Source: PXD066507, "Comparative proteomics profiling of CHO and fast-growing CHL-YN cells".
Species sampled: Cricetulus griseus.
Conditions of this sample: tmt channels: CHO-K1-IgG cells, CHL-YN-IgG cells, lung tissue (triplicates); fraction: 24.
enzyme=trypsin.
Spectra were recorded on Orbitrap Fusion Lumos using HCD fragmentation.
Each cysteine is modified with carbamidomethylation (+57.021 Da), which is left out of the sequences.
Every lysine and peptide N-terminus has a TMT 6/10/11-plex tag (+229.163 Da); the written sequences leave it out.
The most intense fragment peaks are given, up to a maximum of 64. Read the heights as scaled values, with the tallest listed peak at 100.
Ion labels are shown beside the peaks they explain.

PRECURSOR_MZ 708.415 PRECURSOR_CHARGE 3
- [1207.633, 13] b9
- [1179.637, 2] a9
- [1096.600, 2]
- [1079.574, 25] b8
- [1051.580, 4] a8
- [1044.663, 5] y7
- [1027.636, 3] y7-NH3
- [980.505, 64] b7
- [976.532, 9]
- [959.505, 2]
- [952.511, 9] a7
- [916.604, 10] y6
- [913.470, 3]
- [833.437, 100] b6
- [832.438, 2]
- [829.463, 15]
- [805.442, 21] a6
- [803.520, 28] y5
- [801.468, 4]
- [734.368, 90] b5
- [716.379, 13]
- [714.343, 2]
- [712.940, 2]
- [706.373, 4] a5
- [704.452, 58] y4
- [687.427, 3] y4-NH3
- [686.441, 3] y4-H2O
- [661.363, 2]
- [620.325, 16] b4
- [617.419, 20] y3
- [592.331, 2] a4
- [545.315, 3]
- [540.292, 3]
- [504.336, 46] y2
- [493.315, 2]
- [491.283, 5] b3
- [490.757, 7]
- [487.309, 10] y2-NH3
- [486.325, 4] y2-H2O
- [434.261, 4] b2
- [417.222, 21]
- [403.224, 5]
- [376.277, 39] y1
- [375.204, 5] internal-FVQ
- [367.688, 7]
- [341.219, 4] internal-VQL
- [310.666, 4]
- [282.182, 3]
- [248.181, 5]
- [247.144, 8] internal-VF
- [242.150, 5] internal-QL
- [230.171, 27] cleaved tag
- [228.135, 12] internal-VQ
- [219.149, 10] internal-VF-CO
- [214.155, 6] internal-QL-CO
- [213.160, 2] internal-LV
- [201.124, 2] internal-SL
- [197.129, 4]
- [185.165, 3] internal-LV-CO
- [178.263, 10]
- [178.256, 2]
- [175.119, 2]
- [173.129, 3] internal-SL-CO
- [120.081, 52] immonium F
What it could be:
1) GFGENVFVQLVSLQK, almost certain, 99%
Molecular formula: C93[13C]8H161N21[15N]2O26
Matched intensity: 85%
Cleavages seen: 13 of 14
Precursor neutral mass: 2122.223 Da
Residues the ladder does not order: G1-F2